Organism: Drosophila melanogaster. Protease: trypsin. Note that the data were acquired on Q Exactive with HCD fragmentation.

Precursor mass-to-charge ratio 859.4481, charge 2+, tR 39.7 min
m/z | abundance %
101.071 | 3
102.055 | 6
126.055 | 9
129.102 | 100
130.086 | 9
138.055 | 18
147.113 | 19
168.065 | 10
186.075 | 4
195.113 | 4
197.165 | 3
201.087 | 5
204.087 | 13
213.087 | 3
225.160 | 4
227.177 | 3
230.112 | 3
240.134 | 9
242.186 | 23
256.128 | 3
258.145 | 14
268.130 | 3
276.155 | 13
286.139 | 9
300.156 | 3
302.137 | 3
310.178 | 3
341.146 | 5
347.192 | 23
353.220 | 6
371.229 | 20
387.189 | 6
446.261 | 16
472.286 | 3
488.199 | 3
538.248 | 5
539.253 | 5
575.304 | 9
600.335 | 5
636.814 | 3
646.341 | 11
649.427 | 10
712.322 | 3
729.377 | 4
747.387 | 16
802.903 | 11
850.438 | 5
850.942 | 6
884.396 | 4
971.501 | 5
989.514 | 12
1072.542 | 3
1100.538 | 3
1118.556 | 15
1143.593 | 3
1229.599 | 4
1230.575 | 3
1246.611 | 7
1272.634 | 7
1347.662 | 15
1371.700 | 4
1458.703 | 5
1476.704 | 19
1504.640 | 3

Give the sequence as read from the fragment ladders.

The precursor, m/z 859.4481 with charge state 2+, has neutral mass 1716.882 Da.

y series, C-terminal residue first, counted from water plus a proton (19.018):
y1 147.113: +128.095 = K
y2 276.155: +129.042 = E
y3 347.192: +71.037 = A
y4 446.261: +99.069 = V
y5 575.304: +129.043 = E
y6 646.341: +71.037 = A
y7 747.387: +101.046 = T
y9 989.514: +242.127 = a gap that may be E + L/I, or K + N (this step gives no order)
y10 1118.556: +129.042 = E
y11 1246.611: +128.055 = Q
y12 1347.662: +101.051 = T
y13 1476.704: +129.042 = E
From the end of the y ladder to the whole peptide (MH+): 241.18 = a gap that may be K + L/I (this step gives no order)

Reading the b ions from the N-terminus, with a proton (1.007) as the start:
b2 242.186: +241.179 = a gap that may be K + L/I (this step gives no order)
b3 371.229: +129.043 = E
b5 600.335: +229.106 = a gap that may be Q + T (this step gives no order)
b6 729.377: +129.042 = E
b8 971.501: +242.124 = a gap that may be E + L/I, or K + N (this step gives no order)
b9 1072.542: +101.041 = T
b10 1143.593: +71.051 = A
b11 1272.634: +129.041 = E
b12 1371.700: +99.066 = V
Gap between the last b ion and the whole peptide (MH+, less water): 328.18 = an open gap

Together the steps give <241.179>ETQE<242.124>TAEVAEK, with each open stretch written as its mass.

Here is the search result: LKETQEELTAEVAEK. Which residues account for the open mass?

241.179 = LK (calculated 241.179)
242.124 = EL (calculated 242.127)
Whole peptide: calculated 1716.878 Da, measured 1716.882.

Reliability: 99%
Ion assignments: 129.10 is y1-H2O+, 347.19 is y3+, 242.19 is b2+, 371.23 is b3+, 147.11 is y1+, 1476.70 is y13+, 747.39 is y7+, 446.26 is y4+, 1347.66 is y12+, 1118.56 is y10+, 258.15 is y2-H2O+, 276.16 is y2+, 989.51 is y9+, 646.34 is y6+, 802.90 is y14++, 575.30 is y5+, 130.09 is y1-NH3+, 1246.61 is y11+, 1272.63 is b11+, 850.94 is precursor-H2O++ iso1, 353.22 is b3-H2O+, 102.06 is Imm-E, 201.09 is int(AE), 971.50 is b8+, 1458.70 is y13-H2O+, 600.34 is b5+, 850.44 is precursor-H2O++, 729.38 is b6+, 1229.60 is y11-NH3+, 225.16 is b2-NH3+, 1371.70 is b12+, 1143.59 is b10+, 300.16 is int(AEV), 488.20 is int(ETQE), 636.81 is b11++, 101.07 is Imm-Q, 1100.54 is y10-H2O+, 1072.54 is b9+, 230.11 is int(TQ)